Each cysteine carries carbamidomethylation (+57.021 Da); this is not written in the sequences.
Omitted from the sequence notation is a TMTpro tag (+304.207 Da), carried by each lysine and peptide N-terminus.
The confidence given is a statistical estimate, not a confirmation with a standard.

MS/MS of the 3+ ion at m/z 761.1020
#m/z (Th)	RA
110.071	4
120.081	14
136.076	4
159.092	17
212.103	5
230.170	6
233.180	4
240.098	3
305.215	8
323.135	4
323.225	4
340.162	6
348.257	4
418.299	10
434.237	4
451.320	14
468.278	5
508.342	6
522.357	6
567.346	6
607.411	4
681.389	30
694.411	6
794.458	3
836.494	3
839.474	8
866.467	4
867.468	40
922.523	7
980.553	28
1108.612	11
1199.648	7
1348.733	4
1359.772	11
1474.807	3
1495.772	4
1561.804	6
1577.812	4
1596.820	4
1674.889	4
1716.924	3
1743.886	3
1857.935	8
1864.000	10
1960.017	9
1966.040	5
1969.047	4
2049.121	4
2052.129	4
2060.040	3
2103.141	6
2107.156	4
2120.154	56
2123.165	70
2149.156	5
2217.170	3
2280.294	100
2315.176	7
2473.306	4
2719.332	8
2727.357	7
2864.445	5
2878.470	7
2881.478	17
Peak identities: -
Best hit: none found

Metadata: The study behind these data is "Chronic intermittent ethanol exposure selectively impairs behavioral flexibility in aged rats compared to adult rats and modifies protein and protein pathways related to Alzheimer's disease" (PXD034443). The sample is from Rattus norvegicus. Experimental condition: material: hippocampus; time: aged (70 weeks old at start); tmt mix: ethanol gavage and water gavage rats; fraction: 14. Proteins were proteolysed with trypsin. MS used: Q Exactive HF.